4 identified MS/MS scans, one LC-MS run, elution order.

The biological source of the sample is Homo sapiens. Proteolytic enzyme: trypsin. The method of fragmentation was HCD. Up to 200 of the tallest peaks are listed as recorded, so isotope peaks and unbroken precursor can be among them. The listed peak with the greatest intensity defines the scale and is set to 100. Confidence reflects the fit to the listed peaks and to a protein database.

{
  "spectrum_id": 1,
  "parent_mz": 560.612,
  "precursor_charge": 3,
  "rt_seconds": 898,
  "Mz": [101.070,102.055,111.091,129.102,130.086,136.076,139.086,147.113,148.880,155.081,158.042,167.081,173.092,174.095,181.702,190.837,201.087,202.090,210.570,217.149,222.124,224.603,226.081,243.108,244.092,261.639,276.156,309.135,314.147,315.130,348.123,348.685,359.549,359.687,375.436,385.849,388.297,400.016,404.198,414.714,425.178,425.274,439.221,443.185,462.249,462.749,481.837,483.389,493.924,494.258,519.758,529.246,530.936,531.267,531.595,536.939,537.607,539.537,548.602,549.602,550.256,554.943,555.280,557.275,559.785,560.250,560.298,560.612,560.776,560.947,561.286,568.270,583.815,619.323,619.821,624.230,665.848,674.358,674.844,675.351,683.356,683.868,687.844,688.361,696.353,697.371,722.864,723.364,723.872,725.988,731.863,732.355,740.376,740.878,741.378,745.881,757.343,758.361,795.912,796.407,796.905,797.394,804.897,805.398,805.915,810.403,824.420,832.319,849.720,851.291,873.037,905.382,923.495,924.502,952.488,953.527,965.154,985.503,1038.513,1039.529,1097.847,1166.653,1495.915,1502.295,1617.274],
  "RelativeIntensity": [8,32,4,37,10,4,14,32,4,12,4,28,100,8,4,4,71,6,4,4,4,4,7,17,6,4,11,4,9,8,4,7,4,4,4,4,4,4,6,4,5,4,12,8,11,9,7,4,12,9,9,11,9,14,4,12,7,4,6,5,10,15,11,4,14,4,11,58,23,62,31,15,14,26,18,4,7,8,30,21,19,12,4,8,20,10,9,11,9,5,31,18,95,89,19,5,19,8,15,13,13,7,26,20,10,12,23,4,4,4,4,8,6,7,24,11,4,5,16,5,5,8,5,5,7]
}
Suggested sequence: AENQAKDVQKEYEK
Match confidence: very high, 99%
Explained intensity: 68%; Order not fixed by the main ion series: none
Peak identities:
y1 +K	147.113
y2 +E	276.156
y3 +Y	439.221
y4 +E	568.270
y5 +K	696.353
y5(2+)	348.685
y6 +Q	824.420
y7 +V	923.495
y7(2+)	462.249
y8 +D	1038.513
y8(2+)	519.758
y9(2+) +K	583.815
y10(2+) +A	619.323
y11(2+) +Q	683.356
y12(2+) +N	740.376
y12(3+)	493.924
y13(2+) +E	804.897
b2 +AE	201.087
b3 +N	315.130
b4 +Q	443.185
b7 +AKD	757.343
y1-H2O	129.102
y1-NH3	130.086
y4-H2O	550.256
y6-NH3(2+)	404.198
y11-H2O(2+)	674.358
y11-NH3(2+)	674.844
y12-NH3(2+)	731.863
b4-H2O	425.178
b13-H2O(2+)	758.361
a2	173.092
precursor-NH3(3+)	554.943
precursor(3+)	560.612
internal-EN-H2O	226.081
internal-NQ	243.108
internal-EN	244.092
internal-NQA	314.147
Q immonium	101.070
E immonium	102.055
Y immonium	136.076
a2 13C	174.095
b2 13C	202.090
y7(2+) 13C	462.749
y12(3+) 13C	494.258
precursor-NH3(3+) 13C	555.280
precursor(3+) 13C	560.947
precursor(3+) 13C2	561.286
y10(2+) 13C	619.821
y11-NH3(2+) 13C	675.351
y12(2+) 13C	740.878
y12(2+) 13C2	741.378
y13(2+) 13C	805.398
y7 13C	924.502

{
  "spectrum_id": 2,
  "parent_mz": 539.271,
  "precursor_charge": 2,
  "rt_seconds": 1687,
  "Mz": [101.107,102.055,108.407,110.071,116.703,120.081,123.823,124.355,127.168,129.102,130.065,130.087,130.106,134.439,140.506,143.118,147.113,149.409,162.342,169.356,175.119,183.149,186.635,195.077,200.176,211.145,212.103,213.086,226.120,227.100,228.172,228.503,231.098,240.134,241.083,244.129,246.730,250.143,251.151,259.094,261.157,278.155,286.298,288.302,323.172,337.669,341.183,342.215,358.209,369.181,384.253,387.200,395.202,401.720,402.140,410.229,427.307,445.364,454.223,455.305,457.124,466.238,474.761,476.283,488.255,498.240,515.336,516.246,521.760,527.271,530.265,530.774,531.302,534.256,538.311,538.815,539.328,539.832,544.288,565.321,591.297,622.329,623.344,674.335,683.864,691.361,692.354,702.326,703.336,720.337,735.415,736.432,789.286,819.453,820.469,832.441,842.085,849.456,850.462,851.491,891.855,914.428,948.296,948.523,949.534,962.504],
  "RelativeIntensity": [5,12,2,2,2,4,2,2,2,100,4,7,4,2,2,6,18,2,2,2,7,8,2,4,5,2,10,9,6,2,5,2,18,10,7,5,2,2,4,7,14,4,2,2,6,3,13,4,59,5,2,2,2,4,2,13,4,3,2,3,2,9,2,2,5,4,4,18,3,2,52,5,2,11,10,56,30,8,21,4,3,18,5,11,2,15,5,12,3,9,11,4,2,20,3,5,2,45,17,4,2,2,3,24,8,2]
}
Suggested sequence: EEKFWPNK
Match confidence: very high, 99%
Explained intensity: 52%; Order not fixed by the main ion series: none
Peak identities:
y1 +K	147.113
y2 +N	261.157
y3 +P	358.209
y4 +W	544.288
y5 +F	691.361
y6 +K	819.453
y6(2+)	410.229
b2 +EE	259.094
b4 +KF	534.256
b5 +W	720.337
y1-H2O	129.102
y1-NH3	130.087
y2-NH3	244.129
y3-NH3	341.183
y5-NH3	674.335
y5-NH3(2+)	337.669
y6-NH3(2+)	401.720
y7-NH3(2+)	466.238
b2-H2O	241.083
b3-H2O	369.181
b4-H2O	516.246
b5-H2O	702.326
a1	102.055
a2	231.098
precursor-H2O(2+)	530.265
internal-PN	212.103
internal-EKFW	591.297
K immonium	101.107
F immonium	120.081
y1-H2O 13C	130.106

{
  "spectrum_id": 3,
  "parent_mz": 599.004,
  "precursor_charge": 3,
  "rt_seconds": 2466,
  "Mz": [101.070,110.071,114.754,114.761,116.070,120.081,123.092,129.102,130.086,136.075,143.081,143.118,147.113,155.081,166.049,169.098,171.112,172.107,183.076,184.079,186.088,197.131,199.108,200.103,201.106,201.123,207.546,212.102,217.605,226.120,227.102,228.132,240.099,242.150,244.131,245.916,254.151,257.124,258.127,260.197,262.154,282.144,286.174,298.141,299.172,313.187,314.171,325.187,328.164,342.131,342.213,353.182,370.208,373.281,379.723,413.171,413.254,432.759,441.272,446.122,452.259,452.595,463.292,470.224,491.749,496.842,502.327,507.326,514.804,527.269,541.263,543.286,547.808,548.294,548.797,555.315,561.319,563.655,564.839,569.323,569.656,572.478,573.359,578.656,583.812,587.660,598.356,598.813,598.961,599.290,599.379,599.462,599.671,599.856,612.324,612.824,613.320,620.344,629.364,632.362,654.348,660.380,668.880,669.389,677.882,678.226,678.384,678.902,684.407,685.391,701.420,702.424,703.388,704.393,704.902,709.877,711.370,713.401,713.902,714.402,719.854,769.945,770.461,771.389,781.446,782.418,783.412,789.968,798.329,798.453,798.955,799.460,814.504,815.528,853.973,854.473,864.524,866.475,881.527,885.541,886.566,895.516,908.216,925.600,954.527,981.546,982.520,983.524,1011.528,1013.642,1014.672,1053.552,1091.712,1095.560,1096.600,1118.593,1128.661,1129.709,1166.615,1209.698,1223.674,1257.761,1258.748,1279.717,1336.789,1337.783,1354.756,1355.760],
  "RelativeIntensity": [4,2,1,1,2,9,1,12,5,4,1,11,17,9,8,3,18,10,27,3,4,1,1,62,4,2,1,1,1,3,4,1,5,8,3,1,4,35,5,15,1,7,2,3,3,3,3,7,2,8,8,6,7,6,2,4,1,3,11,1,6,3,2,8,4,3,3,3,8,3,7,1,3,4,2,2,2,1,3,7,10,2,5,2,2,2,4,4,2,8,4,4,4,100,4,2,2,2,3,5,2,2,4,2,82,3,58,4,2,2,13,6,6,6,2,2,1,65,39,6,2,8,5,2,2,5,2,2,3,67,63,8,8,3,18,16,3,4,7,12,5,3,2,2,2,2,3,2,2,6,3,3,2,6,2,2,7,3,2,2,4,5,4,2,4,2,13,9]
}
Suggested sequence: AQGIAPEDKAIQAELLK
Match confidence: very high, 99%
Explained intensity: 65%; Order not fixed by the main ion series: A1-Q2, P6-E7
Peak identities:
y1 +K	147.113
y2 +L	260.197
y3 +L	373.281
y4 +E	502.327
y5 +A	573.359
y6 +Q	701.420
y7 +I	814.504
y8 +A	885.541
y9 +K	1013.642
y9(2+)	507.326
y10 +D	1128.661
y10(2+)	564.839
y12 +PE	1354.756
y12(2+)	677.882
y13(2+) +A	713.401
y14(2+) +I	769.945
y15(2+) +G	798.453
b2 +AQ	200.103
b3 +G	257.124
b4 +I	370.208
y1-H2O	129.102
y1-NH3	130.086
y12-H2O(2+)	668.880
y16-NH3(2+)	853.973
b2-NH3	183.076
b3-NH3	240.099
b4-NH3	353.182
a2	172.107
a4	342.213
internal-GI-CO	143.118
internal-AP	169.098
internal-GI	171.112
internal-QG	186.088
internal-PE-CO	199.108
internal-PE	227.102
internal-IQ	242.150
internal-DK	244.131
internal-APE	298.141
internal-QGI	299.172
internal-AIQ	313.187
internal-AEL	314.171
internal-PED	342.131
internal-PEDK	470.224
internal-PEDKA	541.263
internal-PEDKAI	654.348
Q immonium	101.070
b2-NH3 13C	184.079
b2 13C	201.106
b3 13C	258.127
y12(2+) 13C	678.384
y6 13C	702.424
y13(2+) 13C	713.902
y13(2+) 13C2	714.402
y15(2+) 13C	798.955
y15(2+) 13C2	799.460
y16-NH3(2+) 13C	854.473
y12 13C	1355.760

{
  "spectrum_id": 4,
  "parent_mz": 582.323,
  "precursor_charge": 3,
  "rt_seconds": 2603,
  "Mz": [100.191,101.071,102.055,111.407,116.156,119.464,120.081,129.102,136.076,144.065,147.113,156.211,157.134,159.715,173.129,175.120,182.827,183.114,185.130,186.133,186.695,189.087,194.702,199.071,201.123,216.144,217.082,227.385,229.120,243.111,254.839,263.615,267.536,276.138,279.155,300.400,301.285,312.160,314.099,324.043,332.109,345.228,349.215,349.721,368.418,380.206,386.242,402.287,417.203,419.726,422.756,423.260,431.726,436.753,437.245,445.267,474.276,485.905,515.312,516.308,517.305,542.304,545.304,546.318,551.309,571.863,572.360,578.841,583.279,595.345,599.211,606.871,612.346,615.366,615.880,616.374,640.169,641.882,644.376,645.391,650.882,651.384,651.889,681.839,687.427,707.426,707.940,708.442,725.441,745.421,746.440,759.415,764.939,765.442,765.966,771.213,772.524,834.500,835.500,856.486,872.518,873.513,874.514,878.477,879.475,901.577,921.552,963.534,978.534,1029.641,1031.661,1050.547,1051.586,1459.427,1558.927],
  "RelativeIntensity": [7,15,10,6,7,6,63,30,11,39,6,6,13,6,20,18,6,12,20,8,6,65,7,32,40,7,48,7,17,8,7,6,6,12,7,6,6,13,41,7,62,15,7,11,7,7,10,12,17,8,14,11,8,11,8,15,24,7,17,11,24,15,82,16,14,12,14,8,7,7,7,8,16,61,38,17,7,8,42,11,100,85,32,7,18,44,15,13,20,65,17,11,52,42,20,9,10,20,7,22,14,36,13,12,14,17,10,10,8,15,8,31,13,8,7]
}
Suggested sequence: DTDIASLQEELKKVR
Match confidence: high, 90%
Explained intensity: 34%; Order not fixed by the main ion series: D1-T2, S6-L7, Q8-K12, K13-V14
Peak identities:
y1 +R	175.120
y3 +KV	402.287
y8(2+)	515.312
y10(2+) +SL	615.366
y11(2+) +A	650.882
y12(2+) +I	707.426
y13(2+) +D	764.939
b2 +DT	217.082
b3 +D	332.109
y11-H2O(2+)	641.882
b2-H2O	199.071
b3-H2O	314.099
a2	189.087
Q immonium	101.071
E immonium	102.055
y11(2+) 13C	651.384
y11(2+) 13C2	651.889
y13(2+) 13C	765.442